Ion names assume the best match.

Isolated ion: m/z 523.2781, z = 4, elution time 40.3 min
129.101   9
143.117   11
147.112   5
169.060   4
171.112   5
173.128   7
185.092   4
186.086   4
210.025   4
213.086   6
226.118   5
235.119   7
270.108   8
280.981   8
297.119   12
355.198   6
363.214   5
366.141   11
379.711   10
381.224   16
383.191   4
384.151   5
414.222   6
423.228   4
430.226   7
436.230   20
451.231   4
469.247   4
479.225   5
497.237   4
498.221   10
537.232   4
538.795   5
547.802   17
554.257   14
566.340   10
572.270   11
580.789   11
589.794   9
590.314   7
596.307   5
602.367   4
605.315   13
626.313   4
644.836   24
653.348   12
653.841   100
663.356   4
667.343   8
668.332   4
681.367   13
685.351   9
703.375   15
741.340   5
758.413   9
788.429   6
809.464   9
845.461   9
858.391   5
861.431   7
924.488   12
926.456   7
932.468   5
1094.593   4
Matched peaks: 147.112 = y1 +K, 381.224 = y3 +PH, 566.340 = y5 +GK, 681.367 = y6 +N(deam), 809.464 = y7 +K, 924.488 = y8 +D, 1094.593 = y10 +GI, 547.802 = y10(2+), 605.315 = y11(2+) +D, 653.841 = y12(2+) +P, 436.230 = y12(3+), 703.375 = y13(2+) +V, 788.429 = y15(2+) +GI, 572.270 = b6, 685.351 = b7 +I, 129.101 = y1-H2O, 363.214 = y3-H2O, 538.795 = y10-H2O(2+), 596.307 = y11-H2O(2+), 644.836 = y12-H2O(2+), 169.060 = b2-H2O, 297.119 = b3-H2O, 384.151 = b4-H2O, 497.237 = b5-H2O, 498.221 = b5-NH3, 554.257 = b6-H2O, 667.343 = b7-H2O, 143.117 = internal IG-CO, 171.112 = internal IG, 185.092 = internal PD-CO, 186.086 = internal GQ, 213.086 = internal PD, 235.119 = internal PH, 270.108 = internal PDG, 383.191 = internal PDGI, 626.313 = internal PDGIDK
Possible identities:
- EGQSIGIVPDGIDKN(deam)GKPHK (0.99)
Bonds covered: 12 of 19 | Precursor neutral mass: 2089.083 Da

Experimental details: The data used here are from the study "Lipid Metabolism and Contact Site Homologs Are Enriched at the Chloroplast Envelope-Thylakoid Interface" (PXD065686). Sample species: Lathyrus oleraceus. Experimental condition: material: chloroplast membrane fraction; extract: sucrose gradient membrane fraction, in-gel tryptic digest. The protease here was trypsin. MS/MS acquired on Orbitrap Eclipse.